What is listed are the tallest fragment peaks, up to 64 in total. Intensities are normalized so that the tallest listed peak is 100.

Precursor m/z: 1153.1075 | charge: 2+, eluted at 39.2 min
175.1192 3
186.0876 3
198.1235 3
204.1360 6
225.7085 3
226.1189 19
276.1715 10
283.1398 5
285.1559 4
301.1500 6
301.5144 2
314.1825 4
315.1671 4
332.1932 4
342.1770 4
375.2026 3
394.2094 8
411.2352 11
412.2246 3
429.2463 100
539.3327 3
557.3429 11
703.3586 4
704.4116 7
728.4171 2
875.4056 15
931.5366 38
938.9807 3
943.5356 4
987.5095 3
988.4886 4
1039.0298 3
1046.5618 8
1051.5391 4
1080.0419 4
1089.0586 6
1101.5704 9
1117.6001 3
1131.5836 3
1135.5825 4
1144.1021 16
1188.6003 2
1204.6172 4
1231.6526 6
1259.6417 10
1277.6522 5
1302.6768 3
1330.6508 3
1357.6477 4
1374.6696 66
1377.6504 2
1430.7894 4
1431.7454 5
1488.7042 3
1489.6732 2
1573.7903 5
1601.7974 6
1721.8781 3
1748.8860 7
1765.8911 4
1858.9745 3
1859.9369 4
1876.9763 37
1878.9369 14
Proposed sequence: TKGMERGDLLSAN(deam)GGIFKPQGK
ID confidence: 95%
Formula: C99H165N29O32S
Share of listed intensity explained: 81%
Backbone bonds with an ion: 14 of 21
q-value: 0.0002
Species: Streptomyces peucetius
Peak labels: 186.0876 is int QG, 198.1235 is int PQ-CO, 204.1360 is y2, 226.1189 is int PQ, 276.1715 is int FK, 283.1398 is int PQG, 314.1825 is y3-H2O, 315.1671 is y3-NH3, 332.1932 is y3, 375.2026 is int GGIF, 411.2352 is y4-H2O, 412.2246 is y4-NH3, 429.2463 is y4, 557.3429 is y5, 703.3586 is b6, 704.4116 is y6, 875.4056 is b8, 931.5366 is y9, 938.9807 is b18²⁺, 987.5095 is b19²⁺, 988.4886 is b9, 1046.5618 is y10, 1051.5391 is b20²⁺, 1080.0419 is b21²⁺, 1101.5704 is b10, 1117.6001 is y11, 1144.1021 is precursor-H2O²⁺, 1188.6003 is b11, 1204.6172 is y12, 1231.6526 is a12, 1259.6417 is b12, 1357.6477 is b13-NH3, 1374.6696 is b13, 1430.7894 is y14, 1488.7042 is b15, 1601.7974 is b16, 1748.8860 is b17, 1859.9369 is b18-NH3, 1876.9763 is b18

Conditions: Source organism: Streptomyces peucetius subsp. caesius. The proteins were cleaved with trypsin. Mass spectrometer Q Exactive HF, fragmentation HCD.